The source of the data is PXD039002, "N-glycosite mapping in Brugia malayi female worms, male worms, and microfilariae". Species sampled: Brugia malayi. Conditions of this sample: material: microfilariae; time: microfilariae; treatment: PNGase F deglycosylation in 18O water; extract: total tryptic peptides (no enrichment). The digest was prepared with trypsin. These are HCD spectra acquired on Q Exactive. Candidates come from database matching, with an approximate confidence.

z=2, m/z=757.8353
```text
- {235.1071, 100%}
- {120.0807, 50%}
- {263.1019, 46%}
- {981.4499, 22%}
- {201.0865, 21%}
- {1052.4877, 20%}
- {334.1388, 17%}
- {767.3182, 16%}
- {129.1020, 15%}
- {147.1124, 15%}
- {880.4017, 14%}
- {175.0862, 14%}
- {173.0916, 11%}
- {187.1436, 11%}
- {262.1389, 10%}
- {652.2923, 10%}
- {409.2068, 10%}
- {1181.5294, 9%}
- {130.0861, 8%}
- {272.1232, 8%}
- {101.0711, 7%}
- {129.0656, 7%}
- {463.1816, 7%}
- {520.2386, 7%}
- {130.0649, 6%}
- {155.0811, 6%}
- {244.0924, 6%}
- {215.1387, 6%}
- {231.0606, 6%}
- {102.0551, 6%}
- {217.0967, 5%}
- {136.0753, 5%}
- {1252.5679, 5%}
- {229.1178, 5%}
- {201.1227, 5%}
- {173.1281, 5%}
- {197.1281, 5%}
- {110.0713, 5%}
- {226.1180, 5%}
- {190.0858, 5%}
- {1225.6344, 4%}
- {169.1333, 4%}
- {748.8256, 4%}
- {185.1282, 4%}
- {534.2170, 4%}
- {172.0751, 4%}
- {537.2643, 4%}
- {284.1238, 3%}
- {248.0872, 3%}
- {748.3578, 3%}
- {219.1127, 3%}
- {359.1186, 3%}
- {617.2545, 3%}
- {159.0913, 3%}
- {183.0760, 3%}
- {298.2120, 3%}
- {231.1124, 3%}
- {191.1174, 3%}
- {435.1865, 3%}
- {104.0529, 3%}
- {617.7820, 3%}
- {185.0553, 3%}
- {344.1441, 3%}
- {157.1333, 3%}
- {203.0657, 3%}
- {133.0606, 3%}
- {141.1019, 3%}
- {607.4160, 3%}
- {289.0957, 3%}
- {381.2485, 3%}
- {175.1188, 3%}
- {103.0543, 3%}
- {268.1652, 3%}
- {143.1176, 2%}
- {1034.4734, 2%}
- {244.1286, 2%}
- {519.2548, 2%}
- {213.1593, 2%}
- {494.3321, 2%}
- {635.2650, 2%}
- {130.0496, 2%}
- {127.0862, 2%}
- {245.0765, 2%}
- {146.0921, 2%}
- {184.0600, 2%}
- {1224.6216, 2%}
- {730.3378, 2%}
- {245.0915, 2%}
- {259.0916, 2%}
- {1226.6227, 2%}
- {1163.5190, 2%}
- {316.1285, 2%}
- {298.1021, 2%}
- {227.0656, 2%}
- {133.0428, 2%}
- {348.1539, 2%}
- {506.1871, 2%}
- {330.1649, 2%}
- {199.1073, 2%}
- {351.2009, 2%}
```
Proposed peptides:
1. DFAEATLDDQFDK - 99%
PTMs: none | Error: -0.8 ppm | Precursor neutral mass: 1513.656 Da | Residues the ladder does not order: D1-F2
Fragment annotation:
101.0711	imm(Q)
102.0551	imm(E)
120.0807	imm(F)
129.1020	y1-H2O
130.0861	y1-NH3
147.1124	y1
155.0811	internal AT-H2O
173.0916	internal AT
183.0760	internal AE-H2O
187.1436	internal TL-CO
191.1174	internal FA-CO
197.1281	internal TL-H2O
201.0865	internal AE
201.1227	internal LD-CO
203.0657	internal DD-CO
215.1387	internal TL
219.1127	internal FA
229.1178	internal LD
231.0606	internal DD
235.1071	a2
244.0924	internal DQ
244.1286	y2-H2O
245.0915	b2-H2O
262.1389	y2
263.1019	b2
272.1232	internal AEA
316.1285	b3-H2O
330.1649	internal TLD
334.1388	b3
344.1441	internal LDD
348.1539	internal FAE
359.1186	internal DDQ
409.2068	y3
435.1865	a4
463.1816	b4
506.1871	internal DDQF
519.2548	y4-H2O
520.2386	y4-NH3
534.2170	b5
537.2643	y4
617.2545	b6-H2O
617.7820	y11-H2O²⁺
635.2650	b6
652.2923	y5
730.3378	b7-H2O
748.8256	precursor-H2O²⁺
767.3182	y6
880.4017	y7
981.4499	y8
1034.4734	y9-H2O
1052.4877	y9
1163.5190	y10-H2O
1181.5294	y10
1252.5679	y11